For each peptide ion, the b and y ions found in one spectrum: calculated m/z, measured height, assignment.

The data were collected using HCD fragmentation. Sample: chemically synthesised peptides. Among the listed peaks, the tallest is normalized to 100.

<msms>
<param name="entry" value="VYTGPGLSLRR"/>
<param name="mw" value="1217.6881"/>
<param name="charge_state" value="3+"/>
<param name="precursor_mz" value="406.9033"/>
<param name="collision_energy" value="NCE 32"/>
<x>175.119 263.139 351.224 399.751 428.262 444.304 478.785 531.336 560.317 644.420 701.442 798.494 855.516</x>
<RelativeIntensity>18 6 2 30 42 1 100 4 38 2 3 2 2</RelativeIntensity>
<annotation>"y1" "b2" "y6^2" "y7^2" "y8^2" "y3" "y9^2" "y4" "y10^2" "y5" "y6" "y7" "y8"</annotation>
</msms>

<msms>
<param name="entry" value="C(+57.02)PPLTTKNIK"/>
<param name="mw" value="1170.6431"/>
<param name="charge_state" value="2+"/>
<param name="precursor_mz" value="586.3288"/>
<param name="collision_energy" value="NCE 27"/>
<x>147.113 258.091 457.787 468.228 506.314 704.430 817.514 914.567</x>
<RelativeIntensity>14 20 74 7 55 17 8 100</RelativeIntensity>
<annotation>"y1" "b2" "y8^2" "b4" "y9^2" "y6" "y7" "y8"</annotation>
</msms>

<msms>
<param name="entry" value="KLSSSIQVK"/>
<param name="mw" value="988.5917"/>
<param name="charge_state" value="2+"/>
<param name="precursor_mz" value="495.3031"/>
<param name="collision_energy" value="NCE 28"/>
<x>147.113 242.186 244.166 246.181 329.218 372.716 374.240 422.250 574.356 616.366 661.388 744.425 748.420 843.493 861.504</x>
<RelativeIntensity>12 11 1 10 2 2 5 1 5 7 11 14 100 13 61</RelativeIntensity>
<annotation>"y1" "b2" "y4^2" "y2" "b3" "b7^2" "y3" "b8^2" "y5" "b6" "y6" "b7" "y7" "b8" "y8"</annotation>
</msms>

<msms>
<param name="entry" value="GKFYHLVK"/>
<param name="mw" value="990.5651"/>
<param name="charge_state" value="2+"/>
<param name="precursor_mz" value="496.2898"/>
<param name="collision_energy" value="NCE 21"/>
<x>147.113 186.124 246.181 333.192 359.265 373.703 403.732 423.237 467.779 633.314 659.388 746.398 806.456 845.467</x>
<RelativeIntensity>24 53 9 12 5 3 4 9 7 6 28 12 100 33</RelativeIntensity>
<annotation>"y1" "b2" "y2" "b3" "y3" "b6^2" "y6^2" "b7^2" "y7^2" "b5" "y5" "b6" "y6" "b7"</annotation>
</msms>

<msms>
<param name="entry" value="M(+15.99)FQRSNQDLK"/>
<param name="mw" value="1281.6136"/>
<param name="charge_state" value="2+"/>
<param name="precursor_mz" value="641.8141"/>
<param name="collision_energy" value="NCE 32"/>
<x>147.113 260.197 295.111 375.224 390.677 423.170 454.706 494.762 503.282 512.219 568.296 579.271 617.325 666.303 704.357 780.346 860.458 908.404 988.517 1023.431 1135.585 1136.515</x>
<RelativeIntensity>55 100 4 10 3 3 5 1 2 32 5 4 2 2 6 8 3 7 6 94 2 26</RelativeIntensity>
<annotation>"y1" "y2" "b2" "y3" "b6^2" "b3" "b7^2" "y8^2" "y4" "b8^2" "y9^2" "b4" "y5" "b5" "y6" "b6" "y7" "b7" "y8" "b8" "y9" "b9"</annotation>
</msms>

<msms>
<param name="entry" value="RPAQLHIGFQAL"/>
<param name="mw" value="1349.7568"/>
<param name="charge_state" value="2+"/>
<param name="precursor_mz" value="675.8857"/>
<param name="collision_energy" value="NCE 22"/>
<x>132.102 254.161 331.198 437.256 453.257 510.791 535.287 566.341 574.820 610.338 648.372 703.400 785.430 816.484 873.505 1020.574</x>
<RelativeIntensity>3 2 7 3 2 6 7 4 72 100 10 10 5 20 5 11</RelativeIntensity>
<annotation>"y1" "b2" "y3" "b8^2" "b4" "b9^2" "y5" "b5" "b10^2" "b11^2" "y6" "b6" "y7" "b7" "b8" "b9"</annotation>
</msms>

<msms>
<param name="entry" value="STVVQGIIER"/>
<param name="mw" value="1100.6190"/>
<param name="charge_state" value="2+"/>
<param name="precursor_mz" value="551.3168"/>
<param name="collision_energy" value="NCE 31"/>
<x>175.119 189.087 288.155 304.162 358.208 387.224 407.743 417.246 457.277 515.282 530.330 587.351 685.388 715.410 814.478 913.547</x>
<RelativeIntensity>21 20 27 7 4 9 3 13 1 1 7 83 1 100 89 29</RelativeIntensity>
<annotation>"y1" "b2" "b3" "y2" "y6^2" "b4" "y7^2" "y3" "y8^2" "b5" "y4" "y5" "b7" "y6" "y7" "y8"</annotation>
</msms>

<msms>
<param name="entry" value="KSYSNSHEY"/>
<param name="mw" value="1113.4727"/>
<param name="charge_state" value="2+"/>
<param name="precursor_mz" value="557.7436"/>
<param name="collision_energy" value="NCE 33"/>
<x>182.081 216.134 402.685 448.183 467.207 535.215 667.305 736.290 804.363 899.353 933.406 986.385</x>
<RelativeIntensity>16 15 57 44 68 12 18 34 44 45 13 100</RelativeIntensity>
<annotation>"y1" "b2" "b7^2" "y3" "b8^2" "y4" "b6" "y6" "b7" "y7" "b8" "y8"</annotation>
</msms>

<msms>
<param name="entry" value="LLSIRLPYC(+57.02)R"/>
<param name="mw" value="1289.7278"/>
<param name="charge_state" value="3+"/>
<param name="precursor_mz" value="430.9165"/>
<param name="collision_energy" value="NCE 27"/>
<x>175.119 227.175 298.136 314.207 335.150 432.729 489.271 498.213 532.787 583.393 589.329 595.266 708.350</x>
<RelativeIntensity>1 4 1 1 1 1 3 1 100 1 33 2 1</RelativeIntensity>
<annotation>"y1" "b2" "y4^2" "b3" "y2" "y6^2" "y7^2" "y3" "y8^2" "b5" "y9^2" "y4" "y5"</annotation>
</msms>